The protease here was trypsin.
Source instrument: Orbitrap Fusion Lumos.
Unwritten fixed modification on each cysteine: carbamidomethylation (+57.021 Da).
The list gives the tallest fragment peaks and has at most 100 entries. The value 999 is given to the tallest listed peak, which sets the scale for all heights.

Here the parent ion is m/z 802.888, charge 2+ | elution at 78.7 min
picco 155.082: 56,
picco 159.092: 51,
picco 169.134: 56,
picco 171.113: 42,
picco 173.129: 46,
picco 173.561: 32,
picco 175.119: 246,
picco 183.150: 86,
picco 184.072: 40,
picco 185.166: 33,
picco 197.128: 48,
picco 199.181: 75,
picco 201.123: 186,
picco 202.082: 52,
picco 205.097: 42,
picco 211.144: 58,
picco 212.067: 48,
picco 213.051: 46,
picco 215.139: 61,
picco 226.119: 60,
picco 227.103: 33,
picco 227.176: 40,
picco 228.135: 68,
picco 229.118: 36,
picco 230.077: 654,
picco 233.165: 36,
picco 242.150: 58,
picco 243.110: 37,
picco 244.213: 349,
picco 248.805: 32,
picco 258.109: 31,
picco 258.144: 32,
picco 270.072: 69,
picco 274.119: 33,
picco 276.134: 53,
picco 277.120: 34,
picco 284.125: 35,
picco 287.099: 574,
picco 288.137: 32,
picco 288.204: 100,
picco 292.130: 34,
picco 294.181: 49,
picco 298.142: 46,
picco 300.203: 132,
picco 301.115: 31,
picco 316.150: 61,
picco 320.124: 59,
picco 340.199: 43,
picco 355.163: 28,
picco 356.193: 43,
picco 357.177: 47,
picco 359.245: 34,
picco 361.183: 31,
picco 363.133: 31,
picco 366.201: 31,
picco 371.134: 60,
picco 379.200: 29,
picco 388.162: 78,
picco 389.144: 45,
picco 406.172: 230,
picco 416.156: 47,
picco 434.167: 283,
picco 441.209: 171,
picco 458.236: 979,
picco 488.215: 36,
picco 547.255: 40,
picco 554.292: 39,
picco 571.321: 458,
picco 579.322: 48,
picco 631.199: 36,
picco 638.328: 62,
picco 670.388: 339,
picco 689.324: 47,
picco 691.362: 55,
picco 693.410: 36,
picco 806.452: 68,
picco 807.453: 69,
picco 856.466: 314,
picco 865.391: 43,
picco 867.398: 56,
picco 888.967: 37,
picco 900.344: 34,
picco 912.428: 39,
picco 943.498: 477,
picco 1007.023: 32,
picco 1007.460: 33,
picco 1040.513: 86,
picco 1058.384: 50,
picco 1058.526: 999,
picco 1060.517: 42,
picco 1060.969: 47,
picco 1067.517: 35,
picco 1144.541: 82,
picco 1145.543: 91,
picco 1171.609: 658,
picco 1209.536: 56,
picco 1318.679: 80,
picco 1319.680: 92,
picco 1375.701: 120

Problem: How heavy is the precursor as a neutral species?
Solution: Multiplying (m/z − 1.00728) by 2 gives a neutral mass of 1603.761 Da.

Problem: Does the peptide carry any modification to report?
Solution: No, there is none to report.

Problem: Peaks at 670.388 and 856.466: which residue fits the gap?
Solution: The two peaks differ by 186.078; this matches tryptophan (W), residue mass 186.079.

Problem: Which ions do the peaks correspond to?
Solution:
- y1 +R, 175.119
- y3 +GE, 361.183
- y4 +P, 458.236
- y5 +L, 571.321
- y6 +V, 670.388
- y7 +W, 856.466
- y8 +S, 943.498
- y9 +D, 1058.526
- y10 +I, 1171.609
- y11 +F, 1318.679
- y12 +G, 1375.701
- b2 +ND, 230.077
- b3 +G, 287.099
- b4 +F, 434.167
- b5 +I, 547.255
- y4-NH3, 441.209
- y5-NH3, 554.292
- y9-H2O, 1040.513
- b2-H2O, 212.067
- b2-NH3, 213.051
- b3-NH3, 270.072
- b4-H2O, 416.156
- a2, 202.082
- a4, 406.172
- internal-PG, 155.082
- internal-LP-CO, 183.150
- internal-ID-CO, 201.123
- internal-GF, 205.097
- internal-LP, 211.144
- internal-ID, 229.118
- internal-SW, 274.119
- internal-PGE, 284.125
- internal-IDS-H2O, 298.142
- internal-IDS, 316.150
- internal-DGF, 320.124
- internal-DSW-H2O, 371.134
- internal-DSW, 389.144
- internal-DSWV, 488.215
- imm. W, 159.092
- y11 13C, 1319.680

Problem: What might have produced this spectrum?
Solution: NDGFIDSWVLPGER
Est. probability: 99%
Other contenders: none close

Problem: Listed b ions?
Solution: b2, b3, b4 and b5.

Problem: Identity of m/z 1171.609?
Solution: That peak, m/z 1171.609, is y10: the last 10 residues (IDSWVLPGER), charge 1+.

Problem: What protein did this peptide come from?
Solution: DAGKc domain-containing protein (EHI_023410, C4LUQ1), residues 340 to 353.

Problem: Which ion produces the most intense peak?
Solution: The peak at m/z 1058.526 comes from y9, that is, the last 9 residues (DSWVLPGER), charge 1+.